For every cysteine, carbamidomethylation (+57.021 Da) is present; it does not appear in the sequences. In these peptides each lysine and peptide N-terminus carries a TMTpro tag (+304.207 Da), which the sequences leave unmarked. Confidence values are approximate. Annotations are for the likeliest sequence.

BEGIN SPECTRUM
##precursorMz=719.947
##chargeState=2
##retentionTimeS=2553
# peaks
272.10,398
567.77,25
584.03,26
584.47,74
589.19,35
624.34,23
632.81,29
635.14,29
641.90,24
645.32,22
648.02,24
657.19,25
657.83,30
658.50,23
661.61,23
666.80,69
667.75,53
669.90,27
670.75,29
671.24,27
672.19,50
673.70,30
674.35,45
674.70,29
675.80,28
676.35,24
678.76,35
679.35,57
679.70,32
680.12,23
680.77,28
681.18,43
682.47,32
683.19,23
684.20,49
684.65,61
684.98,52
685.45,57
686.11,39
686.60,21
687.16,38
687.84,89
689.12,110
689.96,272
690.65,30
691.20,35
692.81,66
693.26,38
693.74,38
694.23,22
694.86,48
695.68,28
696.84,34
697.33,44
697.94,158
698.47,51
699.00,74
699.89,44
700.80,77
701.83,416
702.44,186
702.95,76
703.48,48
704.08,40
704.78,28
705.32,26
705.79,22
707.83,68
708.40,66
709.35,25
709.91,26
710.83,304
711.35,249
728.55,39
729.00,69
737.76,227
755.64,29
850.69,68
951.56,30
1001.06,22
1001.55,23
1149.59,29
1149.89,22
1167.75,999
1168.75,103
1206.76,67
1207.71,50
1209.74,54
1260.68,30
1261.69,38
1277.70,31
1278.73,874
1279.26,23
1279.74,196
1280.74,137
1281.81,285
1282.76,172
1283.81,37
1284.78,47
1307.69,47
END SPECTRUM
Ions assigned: 272.10 is y2, 702.44 is y6, 710.83 is precursor-H2O^2+, 737.76 is b1, 850.69 is b2, 1167.75 is b5, 1168.75 is b5 isotope
Best candidate: KITSEPR
Match confidence: medium

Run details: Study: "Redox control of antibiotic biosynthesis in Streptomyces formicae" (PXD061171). The sample was obtained from Streptomyces formicae. Conditions of this sample: material: whole-cell biomass; medium: SFM agar; time: 5 days growth. Cleaved with trypsin. Which instrument and fragmentation? Orbitrap Eclipse and CID. Expect fragment mass errors of up to 0.5 m/z.